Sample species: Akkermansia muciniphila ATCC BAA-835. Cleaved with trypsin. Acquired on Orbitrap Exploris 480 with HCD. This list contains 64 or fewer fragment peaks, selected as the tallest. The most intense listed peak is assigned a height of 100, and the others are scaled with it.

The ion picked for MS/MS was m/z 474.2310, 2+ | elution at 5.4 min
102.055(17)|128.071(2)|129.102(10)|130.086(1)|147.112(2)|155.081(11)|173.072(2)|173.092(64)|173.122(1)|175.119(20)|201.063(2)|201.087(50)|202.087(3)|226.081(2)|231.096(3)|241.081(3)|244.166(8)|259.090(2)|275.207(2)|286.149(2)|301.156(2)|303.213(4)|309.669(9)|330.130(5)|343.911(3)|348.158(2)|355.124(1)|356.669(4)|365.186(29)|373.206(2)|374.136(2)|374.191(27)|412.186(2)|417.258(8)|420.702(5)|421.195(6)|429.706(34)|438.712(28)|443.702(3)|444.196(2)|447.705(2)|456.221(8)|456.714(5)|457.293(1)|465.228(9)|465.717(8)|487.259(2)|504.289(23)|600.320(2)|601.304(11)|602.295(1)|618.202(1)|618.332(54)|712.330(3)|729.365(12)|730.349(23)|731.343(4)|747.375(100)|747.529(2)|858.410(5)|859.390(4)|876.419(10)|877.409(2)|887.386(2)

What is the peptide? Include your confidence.
AEENSNKR 99%

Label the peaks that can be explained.
imm(E) 102.055
a2 173.092
y1 175.119
b2 201.087
int. EE-28 231.096
int. EE-18 241.081
int. EE 259.090
y5-17^2+ 301.156
y2 303.213
y5^2+ 309.669
b3 330.130
y6-18^2+ 365.186
y6^2+ 374.191
y3 417.258
y7-18^2+ 429.706
y7^2+ 438.712
precursor-18^2+ 465.228
precursor-17^2+ 465.717
y4-17 487.259
y4 504.289
y5-18 600.320
y5-17 601.304
y5 618.332
y6-18 729.365
y6-17 730.349
y6 747.375
y7-18 858.410
y7-17 859.390
y7 876.419